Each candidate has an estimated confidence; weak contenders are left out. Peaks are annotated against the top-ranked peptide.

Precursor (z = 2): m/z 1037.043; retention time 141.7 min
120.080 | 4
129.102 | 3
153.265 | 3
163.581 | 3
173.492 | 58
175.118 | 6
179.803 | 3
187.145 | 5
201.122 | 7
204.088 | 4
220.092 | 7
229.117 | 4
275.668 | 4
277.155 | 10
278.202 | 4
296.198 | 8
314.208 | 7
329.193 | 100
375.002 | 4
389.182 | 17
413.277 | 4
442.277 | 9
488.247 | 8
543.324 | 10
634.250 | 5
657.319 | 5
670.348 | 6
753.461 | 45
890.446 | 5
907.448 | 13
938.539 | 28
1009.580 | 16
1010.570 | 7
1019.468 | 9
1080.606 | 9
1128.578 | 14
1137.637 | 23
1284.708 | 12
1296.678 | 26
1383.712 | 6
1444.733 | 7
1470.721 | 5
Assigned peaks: {"175.118": "y1 +R", "329.193": "y3 +PG", "442.277": "y4 +I", "543.324": "y5 +T", "753.461": "y7 +PL", "938.539": "y9 +GQ", "1009.580": "y10 +A", "1080.606": "y11 +A", "1137.637": "y12 +G", "1284.708": "y13 +F", "1444.733": "y14 +C(+57.02)", "201.122": "b2 +IS", "314.208": "b3 +I", "413.277": "b4 +V", "296.198": "b3-H2O", "229.117": "internal-VE", "120.080": "immonium F"}
Likeliest peptide: ISIVESC(+57.02)FGAAGQPLTIPGR, probability 0.99
Elemental formula: C91H149N25O28S
Theoretical neutral mass: 2072.0725 Da
Bonds covered: 14 of 19
Order not shown by the fragments: I1-S2, E5-S6, G12-Q13, P14-L15, P18-G19

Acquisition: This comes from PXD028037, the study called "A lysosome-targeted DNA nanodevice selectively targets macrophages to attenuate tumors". The material is from Mus musculus. The digesting enzyme was trypsin. Spectra were recorded on Orbitrap Fusion Lumos using HCD fragmentation.